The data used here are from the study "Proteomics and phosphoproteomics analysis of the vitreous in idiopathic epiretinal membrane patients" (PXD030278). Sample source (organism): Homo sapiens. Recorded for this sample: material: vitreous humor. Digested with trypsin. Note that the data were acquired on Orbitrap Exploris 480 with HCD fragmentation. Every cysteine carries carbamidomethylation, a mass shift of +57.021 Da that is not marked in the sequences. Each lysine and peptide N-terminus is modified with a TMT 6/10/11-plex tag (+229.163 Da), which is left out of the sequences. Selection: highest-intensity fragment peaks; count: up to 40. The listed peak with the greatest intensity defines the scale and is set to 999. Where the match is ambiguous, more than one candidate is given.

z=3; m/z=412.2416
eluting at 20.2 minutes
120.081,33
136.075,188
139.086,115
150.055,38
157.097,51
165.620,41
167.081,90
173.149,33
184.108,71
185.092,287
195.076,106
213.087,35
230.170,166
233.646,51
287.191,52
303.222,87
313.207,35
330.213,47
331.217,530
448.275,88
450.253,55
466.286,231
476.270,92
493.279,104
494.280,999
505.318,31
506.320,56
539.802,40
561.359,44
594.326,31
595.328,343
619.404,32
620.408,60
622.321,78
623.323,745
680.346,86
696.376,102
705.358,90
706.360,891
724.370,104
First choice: FALVREDR
Chance of being right: 0.85
Formula: C52[13C]4H92N15[15N]O15
Calculated mass: 1233.7033 Da
Error: -0.2 ppm
Matched intensity: 5%
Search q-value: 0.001
Protein: Alpha-1B-glycoprotein (A1BG, P04217)
Position in protein: 334-341
Neutral mass: 1233.703 Da
Order taken from the database: F1-A2, V4-R8
Identified fragments: 448.275: b2, 561.359: b3, 120.081: immonium F, 230.170: cleaved tag